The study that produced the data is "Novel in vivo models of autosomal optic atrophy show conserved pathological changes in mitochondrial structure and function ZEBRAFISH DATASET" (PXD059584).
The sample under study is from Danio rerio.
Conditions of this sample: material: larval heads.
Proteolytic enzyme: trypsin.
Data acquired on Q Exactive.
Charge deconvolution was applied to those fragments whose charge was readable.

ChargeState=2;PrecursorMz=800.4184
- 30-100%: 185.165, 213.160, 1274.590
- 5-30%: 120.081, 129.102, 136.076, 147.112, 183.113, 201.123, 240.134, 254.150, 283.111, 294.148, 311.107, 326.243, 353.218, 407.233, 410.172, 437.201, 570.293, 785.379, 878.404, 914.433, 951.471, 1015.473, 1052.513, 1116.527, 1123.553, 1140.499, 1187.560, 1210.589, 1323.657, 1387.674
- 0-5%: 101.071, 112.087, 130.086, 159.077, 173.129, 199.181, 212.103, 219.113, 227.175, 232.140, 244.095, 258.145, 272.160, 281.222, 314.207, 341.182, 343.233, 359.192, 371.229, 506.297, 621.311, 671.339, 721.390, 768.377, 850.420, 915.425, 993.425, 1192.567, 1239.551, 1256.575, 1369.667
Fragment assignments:
y1-H2O 129.102
y1-NH3 130.086
Y immonium 136.076
y1 147.112
int SA 159.077
int IS-CO 173.129
int IS-H2O 183.113
a2 185.165
int LI-CO 199.181
int IS 201.123
b2 213.160
int LI 227.175
int ISA-H2O 254.150
int ISA 272.160
y2 294.148
int LIS 314.207
b3 326.243
y3-CH4SO 343.233
y3 407.233
y4-CH4SO 506.297
y4 570.293
y5 671.339
y6-CH4SO 721.390
y6 785.379
y7 914.433
y8-CH4SO 951.471
y8 1015.473
y9 1116.527
y10-CH4SO 1123.553
y10 1187.560
y11-CH4SO 1210.589
y11-H2O 1256.575
y11 1274.590
y12-H2O 1369.667
y12 1387.674
Assignment: VLISATTENTYLM(+15.99)K - almost certain
Modified residues: oxidation on M13 | Chemical formula: C70H118N16O24S | Theoretical neutral mass: 1598.8226 Da | Neutral mass: 1598.822 Da